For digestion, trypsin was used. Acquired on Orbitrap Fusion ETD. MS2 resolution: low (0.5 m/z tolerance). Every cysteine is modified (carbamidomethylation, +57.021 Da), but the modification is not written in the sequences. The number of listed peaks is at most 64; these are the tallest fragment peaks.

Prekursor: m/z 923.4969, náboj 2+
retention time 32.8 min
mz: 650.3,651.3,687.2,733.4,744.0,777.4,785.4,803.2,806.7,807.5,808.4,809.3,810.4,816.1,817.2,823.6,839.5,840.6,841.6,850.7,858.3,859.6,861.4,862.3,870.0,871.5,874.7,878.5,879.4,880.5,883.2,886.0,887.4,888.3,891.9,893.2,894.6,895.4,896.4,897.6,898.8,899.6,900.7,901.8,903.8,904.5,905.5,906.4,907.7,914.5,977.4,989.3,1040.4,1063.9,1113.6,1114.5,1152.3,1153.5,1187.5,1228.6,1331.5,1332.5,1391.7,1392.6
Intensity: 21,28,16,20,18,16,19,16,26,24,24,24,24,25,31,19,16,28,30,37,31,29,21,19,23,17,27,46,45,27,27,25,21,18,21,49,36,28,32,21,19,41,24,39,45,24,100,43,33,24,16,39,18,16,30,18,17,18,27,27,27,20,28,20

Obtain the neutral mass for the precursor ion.
In daltons, 1844.979, from (m/z − 1.00728) × 2.

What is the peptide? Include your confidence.
VNLKYDSWHKEVLSK
Estimated probability: 0.99

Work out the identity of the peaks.
850.7 b14^2 | 817.2 y13^2 | 1113.6 y9 | 1391.7 y11 | 840.6 y7 | 1228.6 y10 | 914.5 precursor-H2O^2 | 1392.6 y11+i | 733.4 b6 | 1114.5 y9+i

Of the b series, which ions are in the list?
b6 and b14.

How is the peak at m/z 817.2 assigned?
m/z: 817.2 | Ion: y13^2 | Description: the last 13 residues (LKYDSWHKEVLSK), charge 2+

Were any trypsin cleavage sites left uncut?
Yes, 2: after K4 and K10.